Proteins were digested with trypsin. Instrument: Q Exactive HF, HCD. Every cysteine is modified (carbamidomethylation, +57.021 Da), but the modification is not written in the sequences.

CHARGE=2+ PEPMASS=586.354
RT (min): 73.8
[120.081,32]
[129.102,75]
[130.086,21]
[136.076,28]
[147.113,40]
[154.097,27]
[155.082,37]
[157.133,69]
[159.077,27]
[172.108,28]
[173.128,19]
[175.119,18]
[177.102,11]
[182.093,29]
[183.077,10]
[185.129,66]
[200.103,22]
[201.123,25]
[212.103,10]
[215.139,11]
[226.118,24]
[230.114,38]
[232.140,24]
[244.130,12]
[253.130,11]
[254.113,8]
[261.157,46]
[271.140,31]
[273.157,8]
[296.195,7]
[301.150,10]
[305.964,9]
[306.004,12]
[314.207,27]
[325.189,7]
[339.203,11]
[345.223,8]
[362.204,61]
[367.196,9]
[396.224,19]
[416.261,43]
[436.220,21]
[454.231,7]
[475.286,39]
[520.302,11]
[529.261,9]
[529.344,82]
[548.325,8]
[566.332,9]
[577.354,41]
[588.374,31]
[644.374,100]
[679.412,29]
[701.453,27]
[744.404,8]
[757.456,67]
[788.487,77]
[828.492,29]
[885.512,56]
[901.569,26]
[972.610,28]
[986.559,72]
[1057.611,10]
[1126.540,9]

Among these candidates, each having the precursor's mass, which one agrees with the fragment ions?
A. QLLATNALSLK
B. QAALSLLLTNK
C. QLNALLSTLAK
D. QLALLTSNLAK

B.

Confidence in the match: near certain
Fragment ions: 129.10 y1-H2O, 130.09 y1-NH3, 147.11 y1, 172.11 a2, 182.09 b2-H2O, 183.08 b2-NH3, 200.10 b2, 244.13 y2-NH3, 253.13 b3-H2O, 254.11 b3-NH3, 261.16 y2, 271.14 b3, 296.20 internal LSL-H2O, 314.21 internal LSL, 362.20 y3, 367.20 b4-NH3, 454.23 b5-NH3, 475.29 y4, 566.33 b6-H2O, 577.35 precursor-H2O++, 588.37 y5, 679.41 b7-H2O, 701.45 y6, 788.49 y7, 901.57 y8, 972.61 y9